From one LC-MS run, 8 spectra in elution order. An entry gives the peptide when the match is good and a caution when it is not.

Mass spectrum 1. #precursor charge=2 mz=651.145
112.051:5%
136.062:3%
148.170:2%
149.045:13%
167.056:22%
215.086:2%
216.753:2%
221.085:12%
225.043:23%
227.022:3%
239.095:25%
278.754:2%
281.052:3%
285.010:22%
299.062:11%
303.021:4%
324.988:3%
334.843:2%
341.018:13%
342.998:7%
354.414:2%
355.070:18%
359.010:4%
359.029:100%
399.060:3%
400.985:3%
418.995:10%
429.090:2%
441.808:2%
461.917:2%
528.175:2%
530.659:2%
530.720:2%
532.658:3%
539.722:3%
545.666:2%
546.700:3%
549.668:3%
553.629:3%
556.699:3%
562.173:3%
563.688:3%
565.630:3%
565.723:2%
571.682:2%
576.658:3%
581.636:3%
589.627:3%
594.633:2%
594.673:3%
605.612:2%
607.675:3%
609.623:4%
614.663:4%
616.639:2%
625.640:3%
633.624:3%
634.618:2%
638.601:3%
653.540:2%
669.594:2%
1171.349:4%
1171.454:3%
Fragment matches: nothing assigned
Peptide call: unassigned

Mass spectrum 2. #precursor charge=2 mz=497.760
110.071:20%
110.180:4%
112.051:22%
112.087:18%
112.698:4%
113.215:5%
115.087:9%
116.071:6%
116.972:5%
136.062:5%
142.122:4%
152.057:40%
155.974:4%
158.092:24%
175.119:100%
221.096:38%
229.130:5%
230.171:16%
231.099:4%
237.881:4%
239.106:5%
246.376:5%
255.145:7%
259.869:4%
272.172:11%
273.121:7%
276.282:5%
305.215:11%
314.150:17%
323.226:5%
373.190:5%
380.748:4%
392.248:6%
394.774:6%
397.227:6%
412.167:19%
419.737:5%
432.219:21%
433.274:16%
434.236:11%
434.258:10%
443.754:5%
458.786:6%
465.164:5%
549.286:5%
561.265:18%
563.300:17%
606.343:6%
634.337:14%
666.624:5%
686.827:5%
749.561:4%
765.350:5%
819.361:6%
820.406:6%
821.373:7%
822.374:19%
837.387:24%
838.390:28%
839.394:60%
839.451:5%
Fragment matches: nothing assigned
Peptide call: none found

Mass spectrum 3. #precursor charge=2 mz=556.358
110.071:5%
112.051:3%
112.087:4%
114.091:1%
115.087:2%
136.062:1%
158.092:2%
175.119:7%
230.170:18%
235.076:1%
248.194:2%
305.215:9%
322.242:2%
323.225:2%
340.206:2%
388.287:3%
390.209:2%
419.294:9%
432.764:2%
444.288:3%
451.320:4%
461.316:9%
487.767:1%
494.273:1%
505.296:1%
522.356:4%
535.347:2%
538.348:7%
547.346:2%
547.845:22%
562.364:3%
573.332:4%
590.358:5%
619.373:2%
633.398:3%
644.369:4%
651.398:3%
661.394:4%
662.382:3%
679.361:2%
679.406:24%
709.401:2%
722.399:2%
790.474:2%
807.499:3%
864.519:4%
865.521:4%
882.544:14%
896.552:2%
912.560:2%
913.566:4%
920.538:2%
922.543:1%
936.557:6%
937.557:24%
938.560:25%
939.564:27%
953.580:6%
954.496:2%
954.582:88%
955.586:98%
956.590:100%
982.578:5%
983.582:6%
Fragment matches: nothing assigned
Peptide call: none found

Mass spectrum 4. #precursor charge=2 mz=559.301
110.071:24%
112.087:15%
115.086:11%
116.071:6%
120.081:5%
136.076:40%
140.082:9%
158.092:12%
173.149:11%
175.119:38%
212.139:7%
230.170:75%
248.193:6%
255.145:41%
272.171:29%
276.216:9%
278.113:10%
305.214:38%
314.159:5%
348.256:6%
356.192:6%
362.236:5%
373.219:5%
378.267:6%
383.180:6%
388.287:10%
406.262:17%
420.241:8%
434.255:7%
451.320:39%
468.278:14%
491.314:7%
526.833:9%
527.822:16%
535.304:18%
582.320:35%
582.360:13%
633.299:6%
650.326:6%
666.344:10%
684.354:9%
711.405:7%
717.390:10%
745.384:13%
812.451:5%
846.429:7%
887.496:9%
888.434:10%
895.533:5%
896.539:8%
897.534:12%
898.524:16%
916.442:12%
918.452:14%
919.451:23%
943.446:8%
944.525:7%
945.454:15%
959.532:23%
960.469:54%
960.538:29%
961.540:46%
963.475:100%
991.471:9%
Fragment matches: nothing assigned
Peptide call: no confident match

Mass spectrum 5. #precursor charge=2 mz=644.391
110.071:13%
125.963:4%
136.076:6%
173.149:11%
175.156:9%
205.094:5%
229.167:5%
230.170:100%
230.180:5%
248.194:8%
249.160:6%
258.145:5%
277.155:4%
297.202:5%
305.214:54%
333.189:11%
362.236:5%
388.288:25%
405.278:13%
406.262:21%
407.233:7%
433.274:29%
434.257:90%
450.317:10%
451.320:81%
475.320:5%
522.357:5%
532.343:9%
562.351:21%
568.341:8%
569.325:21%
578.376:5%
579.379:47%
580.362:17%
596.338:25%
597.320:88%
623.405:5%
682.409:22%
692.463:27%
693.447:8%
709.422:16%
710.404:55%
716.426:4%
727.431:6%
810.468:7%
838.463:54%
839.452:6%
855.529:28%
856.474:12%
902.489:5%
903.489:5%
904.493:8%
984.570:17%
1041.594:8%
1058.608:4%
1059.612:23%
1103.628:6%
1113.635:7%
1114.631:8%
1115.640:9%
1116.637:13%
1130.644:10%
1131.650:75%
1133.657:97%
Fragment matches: nothing assigned
Peptide call: no confident match

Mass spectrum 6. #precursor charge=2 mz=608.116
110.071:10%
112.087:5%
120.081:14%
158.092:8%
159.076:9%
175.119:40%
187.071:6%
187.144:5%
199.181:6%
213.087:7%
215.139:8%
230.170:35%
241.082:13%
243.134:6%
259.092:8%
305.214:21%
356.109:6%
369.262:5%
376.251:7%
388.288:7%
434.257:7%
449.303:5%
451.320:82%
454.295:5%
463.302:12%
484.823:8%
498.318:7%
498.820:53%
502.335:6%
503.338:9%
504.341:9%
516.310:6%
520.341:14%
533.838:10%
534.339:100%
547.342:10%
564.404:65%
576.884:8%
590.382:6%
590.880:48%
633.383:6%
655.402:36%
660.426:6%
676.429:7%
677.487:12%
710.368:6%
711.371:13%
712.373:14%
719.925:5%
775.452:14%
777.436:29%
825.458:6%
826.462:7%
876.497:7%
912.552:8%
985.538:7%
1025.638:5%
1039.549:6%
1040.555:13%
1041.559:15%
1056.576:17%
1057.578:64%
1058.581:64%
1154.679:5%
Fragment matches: nothing assigned
Peptide call: no peptide assigned

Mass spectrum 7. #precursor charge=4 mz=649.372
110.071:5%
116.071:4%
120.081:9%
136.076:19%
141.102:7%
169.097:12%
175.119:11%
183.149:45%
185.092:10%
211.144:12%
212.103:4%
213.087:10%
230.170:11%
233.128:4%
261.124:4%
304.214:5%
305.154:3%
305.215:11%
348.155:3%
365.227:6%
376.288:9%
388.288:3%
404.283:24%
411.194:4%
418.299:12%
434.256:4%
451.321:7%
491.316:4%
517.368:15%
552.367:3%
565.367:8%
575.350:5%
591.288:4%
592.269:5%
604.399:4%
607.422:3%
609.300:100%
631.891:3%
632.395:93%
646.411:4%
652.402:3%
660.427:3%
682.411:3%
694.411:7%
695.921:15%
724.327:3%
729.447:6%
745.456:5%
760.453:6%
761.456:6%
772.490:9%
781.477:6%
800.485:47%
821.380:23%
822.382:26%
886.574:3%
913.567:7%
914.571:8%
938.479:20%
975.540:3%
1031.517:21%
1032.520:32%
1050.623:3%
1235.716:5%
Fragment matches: nothing assigned
Peptide call: none found
Part of the spectrum fits: [TMTpro]-VLDPAIPIPDPYSSR (3+, m/z 648.70): 175.119 [y1]; 517.368 [b2]; 609.300 [y5]; 632.395 [b3]; 724.327 [y6]; 729.447 [b4]; 800.485 [b5]; 821.380 [y7]; 913.567 [b6]; 1031.517 [y9]

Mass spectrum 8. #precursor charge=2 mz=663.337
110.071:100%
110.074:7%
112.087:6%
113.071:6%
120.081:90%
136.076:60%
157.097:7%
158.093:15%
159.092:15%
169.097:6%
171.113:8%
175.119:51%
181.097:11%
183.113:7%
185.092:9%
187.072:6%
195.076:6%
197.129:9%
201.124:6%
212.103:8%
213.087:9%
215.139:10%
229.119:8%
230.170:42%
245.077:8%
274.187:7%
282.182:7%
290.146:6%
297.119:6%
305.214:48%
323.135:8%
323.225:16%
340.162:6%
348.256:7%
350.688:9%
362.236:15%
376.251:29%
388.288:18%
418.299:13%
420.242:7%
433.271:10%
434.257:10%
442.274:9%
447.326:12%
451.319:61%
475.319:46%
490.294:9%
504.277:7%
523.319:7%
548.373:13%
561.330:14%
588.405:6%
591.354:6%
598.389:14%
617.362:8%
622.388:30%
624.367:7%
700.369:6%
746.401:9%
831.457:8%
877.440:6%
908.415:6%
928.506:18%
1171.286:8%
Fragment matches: nothing assigned
Peptide call: not identified

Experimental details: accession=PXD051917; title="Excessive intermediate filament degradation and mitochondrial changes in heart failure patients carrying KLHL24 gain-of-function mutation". Taxon: Homo sapiens. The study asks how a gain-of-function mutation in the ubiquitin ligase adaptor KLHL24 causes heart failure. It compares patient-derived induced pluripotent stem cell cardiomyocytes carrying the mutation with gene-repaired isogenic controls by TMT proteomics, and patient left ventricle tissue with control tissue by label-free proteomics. The protease used was trypsin. Fragment spectra were generated by HCD and measured on Orbitrap Exploris 480.